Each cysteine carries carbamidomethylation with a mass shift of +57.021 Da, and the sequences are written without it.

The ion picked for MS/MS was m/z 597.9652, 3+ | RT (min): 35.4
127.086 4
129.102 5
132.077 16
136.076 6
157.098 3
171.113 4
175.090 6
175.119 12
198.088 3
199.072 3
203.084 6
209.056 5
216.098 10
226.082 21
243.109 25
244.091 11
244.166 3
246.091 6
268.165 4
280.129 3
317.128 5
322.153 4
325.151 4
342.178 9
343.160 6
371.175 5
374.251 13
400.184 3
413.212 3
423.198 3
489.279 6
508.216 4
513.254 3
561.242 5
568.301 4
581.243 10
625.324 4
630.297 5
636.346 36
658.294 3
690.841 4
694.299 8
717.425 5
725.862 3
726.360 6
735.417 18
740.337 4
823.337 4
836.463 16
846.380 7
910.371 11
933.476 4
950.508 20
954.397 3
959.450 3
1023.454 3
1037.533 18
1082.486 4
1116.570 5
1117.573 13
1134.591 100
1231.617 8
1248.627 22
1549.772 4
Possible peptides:
1) NQVAMNPSNTVFDAKR	99%
Modified residues: none | Elemental formula: C75H122N24O25S | Monoisotopic mass: 1790.8734 Da | Explained intensity: 70% | Bonds covered: 13 of 15 | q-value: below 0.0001 | Protein: Heat shock protein 70 (SMACR_08900, A0A8S8ZGZ7) | Protein positions: 55-70 | Organism: Sordaria macrospora | Precursor neutral mass: 1790.874 Da
Ions assigned: 171.11 is VA internal | 175.09 is AM-CO internal | 175.12 is y1 | 198.09 is NT-H2O internal | 203.08 is AM internal | 216.10 is NT internal | 226.08 is b2-NH3 | 243.11 is b2 | 246.09 is MN internal | 317.13 is AMN internal | 325.15 is b3-NH3 | 342.18 is b3 | 374.25 is y3 | 400.18 is PSNT internal | 413.21 is b4 | 489.28 is y4 | 636.35 is y5 | 658.29 is b6 | 725.86 is y13(2+) | 735.42 is y6 | 836.46 is y7 | 933.48 is y8-NH3 | 950.51 is y8 | 1037.53 is y9 | 1116.57 is y10-H2O | 1117.57 is y10-NH3 | 1134.59 is y10 | 1231.62 is y11-NH3 | 1248.63 is y11 | 1549.77 is y14

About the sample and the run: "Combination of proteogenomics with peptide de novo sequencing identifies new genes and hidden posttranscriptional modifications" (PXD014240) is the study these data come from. The sample comes from Sordaria macrospora. Mycelium ground in liquid nitrogen, buffer extraction, ethanol precipitation, trypsin or GluC digestion; fractionated peptides on Ultimate 3000 nanoLC with Q Exactive HF, or unfractionated on Orbitrap Fusion Lumos for label-free quantification and PRM; PEAKS searches. Conditions of this sample: strain: R19027 (wild type); genotype: wild type; genome: PRJNA391581; material: mycelium; time: 7 days; medium: BMM liquid medium; method: trypsin digestion, pH 8. Proteins were proteolysed with trypsin.